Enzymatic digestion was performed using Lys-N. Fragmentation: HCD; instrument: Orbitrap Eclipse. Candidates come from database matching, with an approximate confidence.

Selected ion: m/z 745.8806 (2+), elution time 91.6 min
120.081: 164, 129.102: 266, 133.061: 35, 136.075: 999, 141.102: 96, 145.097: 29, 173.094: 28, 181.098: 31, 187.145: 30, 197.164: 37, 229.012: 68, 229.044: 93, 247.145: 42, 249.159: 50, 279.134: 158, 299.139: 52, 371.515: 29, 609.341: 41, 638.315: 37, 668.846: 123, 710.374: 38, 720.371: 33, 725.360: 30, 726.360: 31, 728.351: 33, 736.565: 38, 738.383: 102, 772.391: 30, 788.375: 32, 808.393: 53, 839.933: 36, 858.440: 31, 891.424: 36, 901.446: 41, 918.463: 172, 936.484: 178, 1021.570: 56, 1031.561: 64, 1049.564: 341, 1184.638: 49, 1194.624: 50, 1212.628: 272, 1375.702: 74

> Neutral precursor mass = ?
Result 1489.747 Da; calc: (m/z − 1.00728) × 2.

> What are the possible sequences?
KLFGYEPTIYYP
Posterior probability: 0.99

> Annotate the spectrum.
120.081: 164 imm F, 129.102: 266 unknown, 133.061: 35 unknown, 136.075: 999 imm Y, 141.102: 96 unknown, 145.097: 29 unknown, 173.094: 28 unknown, 181.098: 31 unknown, 187.145: 30 unknown, 197.164: 37 unknown, 229.012: 68 unknown, 229.044: 93 unknown, 247.145: 42 unknown, 249.159: 50 unknown, 279.134: 158 y2, 299.139: 52 unknown, 371.515: 29 unknown, 609.341: 41 b5, 638.315: 37 y5-H2O, 668.846: 123 unknown, 710.374: 38 unknown, 720.371: 33 b6-H2O, 725.360: 30 unknown, 726.360: 31 unknown, 728.351: 33 unknown, 736.565: 38 unknown, 738.383: 102 b6, 772.391: 30 unknown, 788.375: 32 unknown, 808.393: 53 unknown, 839.933: 36 unknown, 858.440: 31 unknown, 891.424: 36 unknown, 901.446: 41 unknown, 918.463: 172 b8-H2O, 936.484: 178 b8, 1021.570: 56 a9, 1031.561: 64 b9-H2O, 1049.564: 341 b9, 1184.638: 49 a10, 1194.624: 50 b10-H2O, 1212.628: 272 b10, 1375.702: 74 b11

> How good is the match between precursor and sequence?
The calculated m/z is 745.8819, so the error is -1.8 ppm.

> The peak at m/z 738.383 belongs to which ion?
Ion b6 is the peak at m/z 738.383: the first 6 residues (KLFGYE), charge 1+.

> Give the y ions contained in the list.
y2.

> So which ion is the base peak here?
Assignment for m/z 136.075: imm Y, i.e. the immonium ion of tyrosine.